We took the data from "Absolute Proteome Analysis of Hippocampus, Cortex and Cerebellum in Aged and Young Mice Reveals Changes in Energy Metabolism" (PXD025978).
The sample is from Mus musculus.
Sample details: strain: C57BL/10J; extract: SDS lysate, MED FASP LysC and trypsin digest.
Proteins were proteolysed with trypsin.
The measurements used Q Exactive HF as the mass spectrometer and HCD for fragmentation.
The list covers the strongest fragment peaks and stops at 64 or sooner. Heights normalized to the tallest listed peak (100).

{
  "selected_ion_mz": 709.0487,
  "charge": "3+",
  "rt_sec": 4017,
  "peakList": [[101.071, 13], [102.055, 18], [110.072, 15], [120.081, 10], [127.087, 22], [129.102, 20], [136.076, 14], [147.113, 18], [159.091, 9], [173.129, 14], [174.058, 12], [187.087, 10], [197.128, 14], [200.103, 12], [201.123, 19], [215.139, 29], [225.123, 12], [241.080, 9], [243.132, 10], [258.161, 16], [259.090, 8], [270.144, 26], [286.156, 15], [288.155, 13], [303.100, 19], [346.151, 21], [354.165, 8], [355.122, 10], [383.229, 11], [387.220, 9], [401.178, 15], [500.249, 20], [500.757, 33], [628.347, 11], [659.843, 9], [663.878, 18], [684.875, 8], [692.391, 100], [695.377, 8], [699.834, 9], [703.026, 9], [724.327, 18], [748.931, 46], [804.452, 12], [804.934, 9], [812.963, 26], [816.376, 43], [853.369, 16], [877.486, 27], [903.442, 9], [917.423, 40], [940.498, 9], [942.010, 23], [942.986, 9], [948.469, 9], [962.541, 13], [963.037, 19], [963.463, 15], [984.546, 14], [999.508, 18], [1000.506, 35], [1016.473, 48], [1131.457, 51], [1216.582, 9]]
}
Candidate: ELEEQLGPVAEETRARLGK
Certainty: probable
Modified residues: none; Matched intensity: 32%; Bond coverage: 7 of 18; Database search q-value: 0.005; Protein: Apolipoprotein E (Apoe, P08226); Taxon: Mus musculus; Neutral mass: 2124.124 Da
Peak annotations: 101.071 imm(Q), 102.055 a1, 129.102 y1-H2O, 147.113 y1, 215.139 a2, 225.123 b2-H2O, 243.132 b2, 354.165 b3-H2O, 663.878 y12^2+, 692.391 y13^2+, 748.931 y14^2+, 804.452 y15-NH3^2+, 812.963 y15^2+, 877.486 y16^2+, 942.010 y17^2+